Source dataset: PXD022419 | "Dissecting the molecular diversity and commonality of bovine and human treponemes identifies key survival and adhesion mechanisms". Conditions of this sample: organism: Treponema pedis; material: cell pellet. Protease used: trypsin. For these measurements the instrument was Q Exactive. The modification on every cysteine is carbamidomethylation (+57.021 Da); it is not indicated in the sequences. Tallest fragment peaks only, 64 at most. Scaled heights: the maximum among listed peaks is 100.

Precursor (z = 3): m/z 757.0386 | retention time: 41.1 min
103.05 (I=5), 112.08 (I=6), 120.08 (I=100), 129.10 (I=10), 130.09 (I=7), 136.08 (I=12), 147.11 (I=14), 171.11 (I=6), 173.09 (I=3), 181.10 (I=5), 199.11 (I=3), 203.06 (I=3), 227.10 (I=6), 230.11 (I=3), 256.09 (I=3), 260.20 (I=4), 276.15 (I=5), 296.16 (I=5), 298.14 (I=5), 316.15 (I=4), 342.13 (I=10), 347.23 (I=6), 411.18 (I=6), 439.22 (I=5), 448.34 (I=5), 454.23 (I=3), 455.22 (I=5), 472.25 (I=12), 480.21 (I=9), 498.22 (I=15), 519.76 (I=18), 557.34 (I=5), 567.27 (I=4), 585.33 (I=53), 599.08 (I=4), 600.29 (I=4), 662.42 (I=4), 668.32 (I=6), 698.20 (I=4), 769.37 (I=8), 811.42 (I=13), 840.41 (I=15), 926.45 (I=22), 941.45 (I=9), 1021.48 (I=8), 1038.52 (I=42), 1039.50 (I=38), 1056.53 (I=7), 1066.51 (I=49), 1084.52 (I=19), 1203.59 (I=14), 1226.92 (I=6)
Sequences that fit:
* RVSELPEDGTFPTATTQYEK (confidence 0.99)
Calculated mass: 2268.0910 Da; Matched intensity: 68%; Cleavages seen: 14 of 19; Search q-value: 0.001
Ion assignments: 120.08: imm F | 129.10: y1-H2O | 130.09: y1-NH3 | 136.08: imm Y | 147.11: y1 | 171.11: internal PT-CO | 173.09: internal TA | 181.10: internal PT-H2O | 199.11: internal PT | 227.10: internal PE | 230.11: internal TQ | 276.15: y2 | 342.13: internal PED | 439.22: y3 | 454.23: b4-H2O | 455.22: b4-NH3 | 472.25: b4 | 519.76: y9^2+ | 567.27: y4 | 585.33: b5 | 668.32: y5 | 769.37: y6 | 811.42: b7 | 840.41: y7 | 926.45: b8 | 941.45: y8 | 1021.48: y9-NH3 | 1066.51: b10-H2O | 1084.52: b10